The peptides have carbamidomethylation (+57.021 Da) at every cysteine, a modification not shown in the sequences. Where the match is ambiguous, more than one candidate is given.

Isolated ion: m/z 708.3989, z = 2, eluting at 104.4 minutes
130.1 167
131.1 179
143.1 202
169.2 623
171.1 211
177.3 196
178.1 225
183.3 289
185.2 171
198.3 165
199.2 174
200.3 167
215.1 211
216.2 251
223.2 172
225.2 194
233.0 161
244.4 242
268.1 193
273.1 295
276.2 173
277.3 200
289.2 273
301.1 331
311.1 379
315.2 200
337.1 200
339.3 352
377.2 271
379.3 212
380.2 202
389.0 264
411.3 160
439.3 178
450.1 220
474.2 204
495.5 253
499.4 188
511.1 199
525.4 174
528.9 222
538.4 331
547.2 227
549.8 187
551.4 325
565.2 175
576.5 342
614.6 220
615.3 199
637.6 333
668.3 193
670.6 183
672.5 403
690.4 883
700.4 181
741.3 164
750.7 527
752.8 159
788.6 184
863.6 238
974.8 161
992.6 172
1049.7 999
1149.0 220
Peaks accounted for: 538.4 = y4, 637.6 = y5, 750.7 = y6, 863.6 = y7, 992.6 = y8, 1049.7 = y9, 1149.0 = y10, 171.1 = b2, 143.1 = a2, 525.4 = y9++ or a6
Top candidate: LGPVGELLVFESR
ID confidence: 99%
Alternative assignments: none found
Precursor error: +0.9 ppm | Backbone bonds with an ion: 8 of 12 | Order not shown by the fragments: L1-G2, F10-R13

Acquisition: Protein cleavage by trypsin. These are HCD spectra. Fragments were measured at unit resolution, so match them within 0.5 m/z.